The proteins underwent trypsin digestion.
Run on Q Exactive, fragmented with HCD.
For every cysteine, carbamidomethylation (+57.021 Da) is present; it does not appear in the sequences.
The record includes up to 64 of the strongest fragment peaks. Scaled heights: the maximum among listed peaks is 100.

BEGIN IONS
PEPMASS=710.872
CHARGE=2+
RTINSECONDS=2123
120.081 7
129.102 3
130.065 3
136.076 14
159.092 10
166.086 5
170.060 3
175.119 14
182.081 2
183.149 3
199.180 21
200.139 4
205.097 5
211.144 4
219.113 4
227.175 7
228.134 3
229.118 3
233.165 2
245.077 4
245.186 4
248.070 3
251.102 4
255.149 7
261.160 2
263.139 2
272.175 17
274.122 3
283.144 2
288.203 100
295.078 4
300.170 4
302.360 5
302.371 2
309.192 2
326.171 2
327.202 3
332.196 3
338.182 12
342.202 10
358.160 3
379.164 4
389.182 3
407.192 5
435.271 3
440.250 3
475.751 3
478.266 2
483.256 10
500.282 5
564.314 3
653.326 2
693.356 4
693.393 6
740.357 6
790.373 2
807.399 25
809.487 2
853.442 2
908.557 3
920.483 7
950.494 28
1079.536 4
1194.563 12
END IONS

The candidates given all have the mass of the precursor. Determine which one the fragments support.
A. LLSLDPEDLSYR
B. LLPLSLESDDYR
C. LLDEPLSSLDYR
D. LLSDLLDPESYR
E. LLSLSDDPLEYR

Choice C (LLDEPLSSLDYR). How many b and y ions does each candidate match? 5 for A, 4 for B, 11 for C, 4 for D and 4 for E.

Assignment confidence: confident
Matched peaks: imm(Y) 136.076 | y1 175.119 | a2 199.180 | b2 227.175 | y2 338.182 | b3 342.202 | internal-LDE 358.160 | y8^2 475.751 | y5 653.326 | y6 740.357 | y7 853.442 | y8 950.494 | y9 1079.536 | y10 1194.563